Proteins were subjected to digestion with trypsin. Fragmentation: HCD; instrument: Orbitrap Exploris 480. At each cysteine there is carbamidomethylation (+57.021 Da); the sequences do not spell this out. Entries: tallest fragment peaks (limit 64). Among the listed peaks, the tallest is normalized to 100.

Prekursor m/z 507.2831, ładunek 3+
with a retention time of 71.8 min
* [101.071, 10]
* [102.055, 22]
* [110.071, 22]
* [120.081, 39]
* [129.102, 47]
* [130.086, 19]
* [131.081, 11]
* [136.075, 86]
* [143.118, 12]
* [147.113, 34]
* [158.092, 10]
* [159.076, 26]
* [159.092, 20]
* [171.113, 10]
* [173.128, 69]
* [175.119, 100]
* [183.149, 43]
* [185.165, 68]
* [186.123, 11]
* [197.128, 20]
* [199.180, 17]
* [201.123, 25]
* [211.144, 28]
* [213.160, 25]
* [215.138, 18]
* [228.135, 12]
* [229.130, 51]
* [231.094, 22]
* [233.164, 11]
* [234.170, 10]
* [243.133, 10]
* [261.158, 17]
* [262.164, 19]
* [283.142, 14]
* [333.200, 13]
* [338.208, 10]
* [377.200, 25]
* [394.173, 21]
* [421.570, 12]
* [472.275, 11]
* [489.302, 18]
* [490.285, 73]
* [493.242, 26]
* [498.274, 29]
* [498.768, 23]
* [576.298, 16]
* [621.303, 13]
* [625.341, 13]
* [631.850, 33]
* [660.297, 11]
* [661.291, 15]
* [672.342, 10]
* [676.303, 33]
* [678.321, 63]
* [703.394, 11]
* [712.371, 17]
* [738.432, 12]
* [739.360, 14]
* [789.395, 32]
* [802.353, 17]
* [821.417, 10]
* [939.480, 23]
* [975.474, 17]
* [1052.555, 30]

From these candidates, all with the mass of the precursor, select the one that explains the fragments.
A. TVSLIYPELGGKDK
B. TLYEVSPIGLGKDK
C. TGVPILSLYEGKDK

It is C, TGVPILSLYEGKDK.

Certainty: 0.99
Ions assigned:
102.055  imm(E)
129.102  y1-18
130.086  y1-17
131.081  a2
136.075  imm(Y)
147.113  y1
159.076  b2
421.570  y11(3+)
576.298  y5
631.850  y11(2+)
739.360  y6
939.480  y8
1052.555  y9